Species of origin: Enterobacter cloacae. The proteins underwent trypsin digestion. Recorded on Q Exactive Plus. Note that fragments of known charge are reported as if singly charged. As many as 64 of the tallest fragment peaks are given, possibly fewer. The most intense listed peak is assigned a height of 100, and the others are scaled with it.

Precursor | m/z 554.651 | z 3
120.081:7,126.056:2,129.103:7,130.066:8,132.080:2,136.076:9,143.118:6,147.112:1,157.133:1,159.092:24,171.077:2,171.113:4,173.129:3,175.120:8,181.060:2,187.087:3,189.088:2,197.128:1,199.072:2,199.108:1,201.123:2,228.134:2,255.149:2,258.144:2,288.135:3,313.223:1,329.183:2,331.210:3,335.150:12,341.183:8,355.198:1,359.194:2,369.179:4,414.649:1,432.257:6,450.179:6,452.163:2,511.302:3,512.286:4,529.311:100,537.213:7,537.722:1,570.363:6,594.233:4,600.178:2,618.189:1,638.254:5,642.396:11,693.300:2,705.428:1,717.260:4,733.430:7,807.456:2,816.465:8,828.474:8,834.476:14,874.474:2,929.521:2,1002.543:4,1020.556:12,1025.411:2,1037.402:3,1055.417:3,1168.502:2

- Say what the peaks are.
  y1 (175.120); y3 (331.210); y4 (432.257); y5 (529.311); y6 (642.396); y7 (828.474); y8 (929.521); b3 (313.223); b6 (570.363); b7 (733.430); b8 (834.476); b9 (1020.556); y5-H2O (511.302); y5-NH3 (512.286); b8-H2O (816.465); b9-H2O (1002.543); a7 (705.428); int. GL-CO (143.118); int. GL (171.113); int. PT (199.108); int. SGL (258.144); int. TW (288.135); int. LASG (329.183); int. PTGV (355.198); imm. Y (136.076); imm. W (159.092)

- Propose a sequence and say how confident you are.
  KLASGLYTWLPTGVR - 0.99